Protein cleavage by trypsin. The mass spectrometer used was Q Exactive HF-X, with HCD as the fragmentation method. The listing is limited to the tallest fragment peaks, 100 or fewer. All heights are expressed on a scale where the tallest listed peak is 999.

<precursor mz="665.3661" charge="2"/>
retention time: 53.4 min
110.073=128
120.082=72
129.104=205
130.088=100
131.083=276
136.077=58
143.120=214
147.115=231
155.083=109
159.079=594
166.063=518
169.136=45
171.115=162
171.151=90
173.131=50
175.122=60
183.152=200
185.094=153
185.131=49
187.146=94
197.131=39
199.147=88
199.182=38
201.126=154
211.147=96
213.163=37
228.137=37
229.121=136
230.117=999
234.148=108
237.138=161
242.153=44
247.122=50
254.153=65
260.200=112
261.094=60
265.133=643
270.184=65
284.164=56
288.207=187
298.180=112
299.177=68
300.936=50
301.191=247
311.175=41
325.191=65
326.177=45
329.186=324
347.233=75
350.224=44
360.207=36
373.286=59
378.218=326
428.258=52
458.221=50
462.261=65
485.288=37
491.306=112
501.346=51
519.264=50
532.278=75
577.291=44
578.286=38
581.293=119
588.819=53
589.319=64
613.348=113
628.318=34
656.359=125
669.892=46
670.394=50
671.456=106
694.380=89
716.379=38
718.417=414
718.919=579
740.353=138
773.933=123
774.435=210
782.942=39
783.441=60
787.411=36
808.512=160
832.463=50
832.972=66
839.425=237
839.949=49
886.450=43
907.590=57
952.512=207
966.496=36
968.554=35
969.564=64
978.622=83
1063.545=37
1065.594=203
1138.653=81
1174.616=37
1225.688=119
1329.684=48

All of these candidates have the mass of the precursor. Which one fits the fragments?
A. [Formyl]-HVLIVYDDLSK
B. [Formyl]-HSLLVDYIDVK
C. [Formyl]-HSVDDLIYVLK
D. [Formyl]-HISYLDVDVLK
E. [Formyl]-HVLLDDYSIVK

The answer is A. b and y ions matched in the spectrum: 13 for A, 2 for B, 3 for C, 3 for D and 8 for E.

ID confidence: good, 90%
Peak annotations: 147.115 y1 +K; 234.148 y2 +S; 347.233 y3 +L; 462.261 y4 +D; 577.291 y5 +D; 740.353 y6 +Y; 839.425 y7 +V; 952.512 y8 +I; 1065.594 y9 +L; 166.063 b1 +[Formyl]-H; 265.133 b2 +V; 378.218 b3 +L; 491.306 b4 +I; 129.104 y1-H2O; 130.088 y1-NH3; 247.122 b2-H2O; 360.207 b3-H2O; 237.138 a2; 350.224 a3; 656.359 prec-H2O^2+; 110.073 immonium H; 136.077 immonium Y